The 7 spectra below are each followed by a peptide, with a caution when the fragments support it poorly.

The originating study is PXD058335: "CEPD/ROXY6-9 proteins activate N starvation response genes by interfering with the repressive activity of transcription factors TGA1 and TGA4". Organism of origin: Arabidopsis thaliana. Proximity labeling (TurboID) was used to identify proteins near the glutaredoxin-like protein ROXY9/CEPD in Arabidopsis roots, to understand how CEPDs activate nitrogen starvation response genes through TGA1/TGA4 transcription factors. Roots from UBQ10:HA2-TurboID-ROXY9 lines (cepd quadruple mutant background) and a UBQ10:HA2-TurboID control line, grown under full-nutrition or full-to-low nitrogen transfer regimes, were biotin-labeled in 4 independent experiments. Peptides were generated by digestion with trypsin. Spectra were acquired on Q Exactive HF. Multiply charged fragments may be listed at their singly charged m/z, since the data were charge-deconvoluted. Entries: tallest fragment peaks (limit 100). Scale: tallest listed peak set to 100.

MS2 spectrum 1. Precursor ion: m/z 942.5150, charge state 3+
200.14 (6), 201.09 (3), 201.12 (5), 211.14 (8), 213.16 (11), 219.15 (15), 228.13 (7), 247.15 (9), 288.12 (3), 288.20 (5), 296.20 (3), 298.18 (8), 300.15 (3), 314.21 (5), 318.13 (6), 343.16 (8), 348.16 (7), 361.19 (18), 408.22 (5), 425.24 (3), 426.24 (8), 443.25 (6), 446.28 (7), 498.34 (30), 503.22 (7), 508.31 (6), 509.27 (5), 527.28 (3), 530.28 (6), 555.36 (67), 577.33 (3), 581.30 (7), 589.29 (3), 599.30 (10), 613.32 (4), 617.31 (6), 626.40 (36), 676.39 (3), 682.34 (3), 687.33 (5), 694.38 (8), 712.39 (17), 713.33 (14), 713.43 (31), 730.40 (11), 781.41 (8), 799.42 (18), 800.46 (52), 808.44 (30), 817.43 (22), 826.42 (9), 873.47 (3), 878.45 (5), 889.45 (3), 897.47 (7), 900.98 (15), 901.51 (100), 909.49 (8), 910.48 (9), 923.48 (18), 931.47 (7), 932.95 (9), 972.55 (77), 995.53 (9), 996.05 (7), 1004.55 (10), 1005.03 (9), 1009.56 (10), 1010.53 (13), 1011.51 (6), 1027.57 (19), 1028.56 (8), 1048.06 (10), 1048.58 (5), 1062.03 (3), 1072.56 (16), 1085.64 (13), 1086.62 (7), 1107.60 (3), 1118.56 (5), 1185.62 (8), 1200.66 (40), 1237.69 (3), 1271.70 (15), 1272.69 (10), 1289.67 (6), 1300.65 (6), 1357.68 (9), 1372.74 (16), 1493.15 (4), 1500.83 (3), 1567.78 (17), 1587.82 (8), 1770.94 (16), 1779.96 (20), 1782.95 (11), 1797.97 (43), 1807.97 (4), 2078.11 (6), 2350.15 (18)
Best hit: LVTESSLSPLPLSQTADLATSSAGPLLR via the M+1 peak
How sure: very high
Formula: C123H210N32O43
Measured neutral mass: 2824.523 Da (M+1 peak)
Annotated peaks: 201.12 is internal VT, 211.14 is internal PL, 213.16 is b2, 288.12 is internal TAD, 288.20 is y2, 296.20 is b3-18, 298.18 is internal LSP, 300.15 is internal ADL, 314.21 is b3, 318.13 is internal TES, 425.24 is b4-18, 426.24 is internal PLSQ, 443.25 is b4, 498.34 is y4, 508.31 is internal PLPLS, 527.28 is internal PLSQT, 530.28 is b5, 555.36 is y5, 599.30 is b6-18, 617.31 is b6, 626.40 is y6, 712.39 is b7-18, 713.43 is y7, 730.40 is b7, 799.42 is b8-18, 800.46 is y8, 817.43 is b8, 901.51 is y9, 972.55 is y10, 996.05 is y20-17^2, 1004.55 is y20^2, 1009.56 is b10-18, 1027.57 is b10, 1048.06 is y21^2, 1085.64 is y11, 1200.66 is y12, 1237.69 is b12, 1271.70 is y13, 1372.74 is y14, 1500.83 is y15, 1587.82 is y16, 1779.96 is y18-18, 1797.97 is y18, 2078.11 is y21-17

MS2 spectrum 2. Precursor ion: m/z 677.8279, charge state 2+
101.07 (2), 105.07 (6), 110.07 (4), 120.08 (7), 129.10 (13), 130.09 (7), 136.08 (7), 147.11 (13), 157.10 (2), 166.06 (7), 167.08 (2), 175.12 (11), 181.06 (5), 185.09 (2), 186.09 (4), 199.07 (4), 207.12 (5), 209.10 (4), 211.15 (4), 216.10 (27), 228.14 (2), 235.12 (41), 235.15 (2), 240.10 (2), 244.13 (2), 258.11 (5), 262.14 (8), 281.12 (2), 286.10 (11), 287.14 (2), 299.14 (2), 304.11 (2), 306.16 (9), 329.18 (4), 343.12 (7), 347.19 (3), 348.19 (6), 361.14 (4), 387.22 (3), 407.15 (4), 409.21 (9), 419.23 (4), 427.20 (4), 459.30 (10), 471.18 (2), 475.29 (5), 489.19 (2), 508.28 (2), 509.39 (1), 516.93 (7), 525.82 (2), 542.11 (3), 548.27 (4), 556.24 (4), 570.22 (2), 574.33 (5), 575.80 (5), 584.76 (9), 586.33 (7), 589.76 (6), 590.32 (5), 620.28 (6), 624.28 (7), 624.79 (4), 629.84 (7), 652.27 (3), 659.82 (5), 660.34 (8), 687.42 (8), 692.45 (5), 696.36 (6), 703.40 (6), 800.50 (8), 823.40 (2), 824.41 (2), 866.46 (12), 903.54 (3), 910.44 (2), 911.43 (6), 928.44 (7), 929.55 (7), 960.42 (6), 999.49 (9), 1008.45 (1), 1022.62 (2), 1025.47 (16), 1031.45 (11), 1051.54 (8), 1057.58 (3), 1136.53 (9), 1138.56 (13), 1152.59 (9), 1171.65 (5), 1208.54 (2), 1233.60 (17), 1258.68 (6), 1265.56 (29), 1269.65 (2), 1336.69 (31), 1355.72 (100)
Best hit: [Formyl]-SSTGQYLDKAEK
How sure: very low
Runners-up: S[Formyl]STGQYLDKAEK - very low; SS[Formyl]TGQYLDKAEK - very low
Localization is not certain.
Measured neutral mass: 1353.641 Da
Annotated peaks for the first candidate: 101.07 is imm(Q), 129.10 is y1-18, 130.09 is y1-17, 136.08 is imm(Y), 147.11 is y1, 286.10 is b3-18, 304.11 is b3, 329.18 is y3-18, 343.12 is b4-18, 347.19 is y3, 361.14 is b4, 471.18 is b5-18, 475.29 is y4, 489.19 is b5, 590.32 is y5, 703.40 is y6, 866.46 is y7, 1008.45 is b9, 1051.54 is y9, 1152.59 is y10, 1208.54 is b11

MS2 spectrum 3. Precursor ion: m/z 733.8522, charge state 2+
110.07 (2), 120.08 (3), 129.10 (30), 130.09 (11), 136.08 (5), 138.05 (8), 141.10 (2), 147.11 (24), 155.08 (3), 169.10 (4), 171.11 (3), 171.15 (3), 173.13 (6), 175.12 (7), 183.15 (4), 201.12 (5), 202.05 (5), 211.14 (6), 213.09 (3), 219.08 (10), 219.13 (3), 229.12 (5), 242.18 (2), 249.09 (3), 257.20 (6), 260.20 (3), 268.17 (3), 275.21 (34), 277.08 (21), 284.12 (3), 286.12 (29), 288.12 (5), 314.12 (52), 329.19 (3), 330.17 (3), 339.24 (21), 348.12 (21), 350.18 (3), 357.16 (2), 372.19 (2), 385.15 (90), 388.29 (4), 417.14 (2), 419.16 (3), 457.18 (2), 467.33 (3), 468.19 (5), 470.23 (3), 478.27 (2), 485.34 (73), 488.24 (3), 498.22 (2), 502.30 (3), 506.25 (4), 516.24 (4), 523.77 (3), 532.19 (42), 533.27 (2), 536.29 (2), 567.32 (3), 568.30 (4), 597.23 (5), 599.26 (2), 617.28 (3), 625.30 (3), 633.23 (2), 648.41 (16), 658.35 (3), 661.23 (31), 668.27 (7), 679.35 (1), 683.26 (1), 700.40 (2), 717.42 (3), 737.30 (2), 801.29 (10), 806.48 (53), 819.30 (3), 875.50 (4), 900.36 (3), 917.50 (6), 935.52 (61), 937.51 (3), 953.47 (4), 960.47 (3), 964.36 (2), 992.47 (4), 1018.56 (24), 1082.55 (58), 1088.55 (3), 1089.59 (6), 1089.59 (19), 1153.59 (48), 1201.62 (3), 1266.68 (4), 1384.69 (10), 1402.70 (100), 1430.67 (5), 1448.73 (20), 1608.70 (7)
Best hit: C[Pyro-carbamidomethyl]GIAM[Oxidation]EASYPIKK
How sure: moderate
Measured neutral mass: 1465.690 Da
Annotated peaks: 129.10 is y1-18, 130.09 is y1-17, 136.08 is imm(Y), 147.11 is y1, 171.11 is internal GI, 183.15 is internal PI-28, 211.14 is internal PI, 219.08 is internal AM[Oxidation], 242.18 is internal IK, 249.09 is internal M[Oxidation]E-28, 257.20 is y2-18, 275.21 is y2, 277.08 is internal M[Oxidation]E, 286.12 is a3, 288.12 is internal EAS, 314.12 is b3, 339.24 is internal PIK, 348.12 is internal AM[Oxidation]E, 357.16 is a4, 385.15 is b4, 388.29 is y3, 419.16 is internal AM[Oxidation]EA, 467.33 is y4-18, 468.19 is b5-64, 485.34 is y4, 502.30 is internal YPIK, 532.19 is b5, 568.30 is y10-18^2, 597.23 is b6-64, 633.23 is a6, 648.41 is y5, 661.23 is b6, 668.27 is b7-64, 717.42 is y6-18, 801.29 is b8-18, 806.48 is y7, 819.30 is b8, 917.50 is y8-18, 935.52 is y8, 964.36 is b9-18, 1018.56 is y9-64, 1082.55 is y9, 1089.59 is y10-64, 1153.59 is y10, 1266.68 is y11

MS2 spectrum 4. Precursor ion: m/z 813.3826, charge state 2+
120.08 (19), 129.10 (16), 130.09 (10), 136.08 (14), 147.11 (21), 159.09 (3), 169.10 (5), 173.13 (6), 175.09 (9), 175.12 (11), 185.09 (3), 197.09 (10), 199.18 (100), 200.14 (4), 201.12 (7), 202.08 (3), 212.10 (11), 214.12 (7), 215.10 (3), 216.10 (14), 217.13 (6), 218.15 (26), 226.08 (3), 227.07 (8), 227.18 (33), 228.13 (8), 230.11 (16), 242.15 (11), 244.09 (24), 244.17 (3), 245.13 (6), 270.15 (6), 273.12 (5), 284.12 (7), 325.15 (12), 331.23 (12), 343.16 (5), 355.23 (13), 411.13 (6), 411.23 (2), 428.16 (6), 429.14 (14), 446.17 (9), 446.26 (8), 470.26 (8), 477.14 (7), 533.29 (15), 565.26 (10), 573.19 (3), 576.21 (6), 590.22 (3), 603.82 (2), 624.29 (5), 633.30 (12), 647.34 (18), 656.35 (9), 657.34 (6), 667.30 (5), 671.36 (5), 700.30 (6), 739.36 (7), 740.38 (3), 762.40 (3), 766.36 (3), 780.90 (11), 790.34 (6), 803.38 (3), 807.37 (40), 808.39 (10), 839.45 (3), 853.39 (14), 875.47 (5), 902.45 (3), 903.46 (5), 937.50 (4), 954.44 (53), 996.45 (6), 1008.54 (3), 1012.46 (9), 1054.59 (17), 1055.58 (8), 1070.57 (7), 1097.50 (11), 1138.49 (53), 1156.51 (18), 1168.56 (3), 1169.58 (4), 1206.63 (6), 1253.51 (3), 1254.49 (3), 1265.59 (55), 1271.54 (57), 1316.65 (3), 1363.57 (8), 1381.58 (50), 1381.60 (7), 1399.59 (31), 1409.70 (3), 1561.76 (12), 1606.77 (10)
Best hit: LIQDW[Oxidation]FC[Carbamidomethyl]NSDIAK
How sure: high
Formula: C72H108N18O23S
Measured neutral mass: 1624.751 Da
Annotated peaks: 120.08 is imm(F), 129.10 is y1-18, 130.09 is y1-17, 147.11 is y1, 159.09 is imm(W), 199.18 is a2, 200.14 is y2-18, 201.12 is y2-17, 202.08 is internal NS, 216.10 is internal QD-28, 218.15 is y2, 227.18 is b2, 242.15 is internal IQ, 244.09 is internal QD, 331.23 is y3, 355.23 is b3, 446.17 is internal QDW[Oxidation], 446.26 is y4, 470.26 is b4, 477.14 is internal C[Carbamidomethyl]NSD, 533.29 is y5, 647.34 is y6, 700.30 is y11^2, 790.34 is y7-17, 807.37 is y7, 954.44 is y8, 1138.49 is y9-18, 1156.51 is y9, 1271.54 is y10, 1381.58 is y11-18, 1399.59 is y11

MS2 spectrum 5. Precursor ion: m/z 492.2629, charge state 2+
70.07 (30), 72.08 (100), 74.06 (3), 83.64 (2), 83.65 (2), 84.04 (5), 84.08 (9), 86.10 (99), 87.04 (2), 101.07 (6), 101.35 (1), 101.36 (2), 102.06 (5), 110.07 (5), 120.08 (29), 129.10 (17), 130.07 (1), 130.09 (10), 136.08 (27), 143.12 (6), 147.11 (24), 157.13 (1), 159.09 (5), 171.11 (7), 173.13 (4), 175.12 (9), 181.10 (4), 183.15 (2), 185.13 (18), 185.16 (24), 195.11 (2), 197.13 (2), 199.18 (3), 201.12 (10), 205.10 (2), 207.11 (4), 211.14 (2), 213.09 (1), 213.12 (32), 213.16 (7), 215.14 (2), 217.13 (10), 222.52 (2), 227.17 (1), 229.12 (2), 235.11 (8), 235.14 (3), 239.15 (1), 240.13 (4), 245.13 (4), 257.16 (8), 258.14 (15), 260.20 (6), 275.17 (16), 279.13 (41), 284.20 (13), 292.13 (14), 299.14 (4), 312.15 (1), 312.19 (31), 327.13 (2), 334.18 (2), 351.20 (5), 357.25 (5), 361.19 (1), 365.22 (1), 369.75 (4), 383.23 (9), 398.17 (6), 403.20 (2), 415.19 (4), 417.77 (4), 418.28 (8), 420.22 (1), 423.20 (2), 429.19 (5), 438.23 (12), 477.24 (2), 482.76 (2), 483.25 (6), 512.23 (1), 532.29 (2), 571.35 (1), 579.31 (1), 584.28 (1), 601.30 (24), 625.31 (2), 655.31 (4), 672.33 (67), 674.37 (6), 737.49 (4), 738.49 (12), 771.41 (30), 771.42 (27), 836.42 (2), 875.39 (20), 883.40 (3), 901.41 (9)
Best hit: [Formyl]-ALVAYYQK
How sure: high
Formula: C47H70N10O13
Measured neutral mass: 982.511 Da
Annotated peaks: 72.08 is imm(V), 84.04 is imm(Q-17), 84.08 is imm(K-17), 86.10 is imm(L/I), 101.07 is imm(Q), 129.10 is y1-18, 130.09 is y1-17, 136.08 is imm(Y), 143.12 is internal VA-28, 147.11 is y1, 171.11 is internal VA, 185.13 is a2, 185.16 is internal LV-28, 195.11 is b2-18, 207.11 is internal AY-28, 213.12 is b2, 213.16 is internal LV, 235.11 is internal AY, 257.16 is y2-18, 258.14 is y2-17, 275.17 is y2, 284.20 is a3, 292.13 is internal YQ, 299.14 is internal YY-28, 312.19 is b3, 327.13 is internal YY, 334.18 is internal VAY, 365.22 is b4-18, 383.23 is b4, 398.17 is internal AYY, 438.23 is y3, 483.25 is prec-18^2, 584.28 is y4-17, 601.30 is y4, 655.31 is y5-17, 672.33 is y5

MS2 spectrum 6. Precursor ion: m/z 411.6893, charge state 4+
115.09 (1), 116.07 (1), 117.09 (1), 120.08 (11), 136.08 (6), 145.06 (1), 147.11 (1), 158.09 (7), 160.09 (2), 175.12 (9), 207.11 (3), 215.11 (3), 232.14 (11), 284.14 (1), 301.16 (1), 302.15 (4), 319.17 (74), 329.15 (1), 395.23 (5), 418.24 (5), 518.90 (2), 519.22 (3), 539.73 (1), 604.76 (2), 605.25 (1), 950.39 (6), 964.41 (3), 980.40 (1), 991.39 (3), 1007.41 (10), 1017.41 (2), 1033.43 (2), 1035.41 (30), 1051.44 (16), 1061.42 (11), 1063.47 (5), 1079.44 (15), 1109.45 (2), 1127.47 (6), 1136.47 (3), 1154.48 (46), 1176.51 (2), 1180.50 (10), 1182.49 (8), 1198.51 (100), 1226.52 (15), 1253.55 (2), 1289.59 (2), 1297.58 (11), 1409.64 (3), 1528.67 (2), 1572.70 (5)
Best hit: AYNETFTLTFVSGR and a calcium ion in place of two protons (+37.947 Da), position not fixed by the fragments
How sure: high
Measured neutral mass: 1642.728 Da
Annotated peaks: 120.08 is imm(F), 136.08 is imm(Y), 158.09 is y1-17, 160.09 is y3^2, 175.12 is y1, 207.11 is a2, 215.11 is y2-17, 232.14 is y2, 301.16 is y3-18, 302.15 is y3-17, 319.17 is y3, 418.24 is y4, 1051.44 is a9, 1061.42 is b9-18, 1079.44 is b9, 1409.64 is y12, 1572.70 is y13

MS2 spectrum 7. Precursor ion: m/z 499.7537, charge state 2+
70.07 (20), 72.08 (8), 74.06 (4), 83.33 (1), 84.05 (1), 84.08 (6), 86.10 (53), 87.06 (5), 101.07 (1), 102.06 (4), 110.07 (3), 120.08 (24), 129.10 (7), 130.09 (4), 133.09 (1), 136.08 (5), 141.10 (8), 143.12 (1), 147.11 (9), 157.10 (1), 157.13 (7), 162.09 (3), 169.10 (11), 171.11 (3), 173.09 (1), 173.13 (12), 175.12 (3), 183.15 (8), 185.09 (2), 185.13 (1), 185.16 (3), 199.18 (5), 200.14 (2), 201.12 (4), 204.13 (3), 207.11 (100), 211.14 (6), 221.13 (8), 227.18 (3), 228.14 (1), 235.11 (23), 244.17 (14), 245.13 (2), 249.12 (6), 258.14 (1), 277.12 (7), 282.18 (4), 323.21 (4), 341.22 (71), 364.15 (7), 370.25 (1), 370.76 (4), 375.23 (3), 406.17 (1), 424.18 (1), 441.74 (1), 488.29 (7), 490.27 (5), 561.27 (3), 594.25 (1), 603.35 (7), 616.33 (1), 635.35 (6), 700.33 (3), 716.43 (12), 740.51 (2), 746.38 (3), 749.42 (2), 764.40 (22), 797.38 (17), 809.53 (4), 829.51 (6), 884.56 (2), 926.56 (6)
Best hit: SFEFFPPK
How sure: very high
Formula: C51H67N9O12
Measured neutral mass: 997.493 Da
Specificity: one end was not made by the enzyme
Annotated peaks: 70.07 is imm(P), 84.05 is imm(E-18), 84.08 is imm(K-17), 102.06 is imm(E), 120.08 is imm(F), 129.10 is y1-18, 130.09 is y1-17, 147.11 is y1, 207.11 is a2, 235.11 is b2, 244.17 is y2, 245.13 is internal FP, 249.12 is internal FE-28, 277.12 is internal FE, 323.21 is y3-18, 341.22 is y3, 364.15 is b3, 406.17 is internal FEF-18, 424.18 is internal FEF, 488.29 is y4, 635.35 is y5, 746.38 is y6-18, 764.40 is y6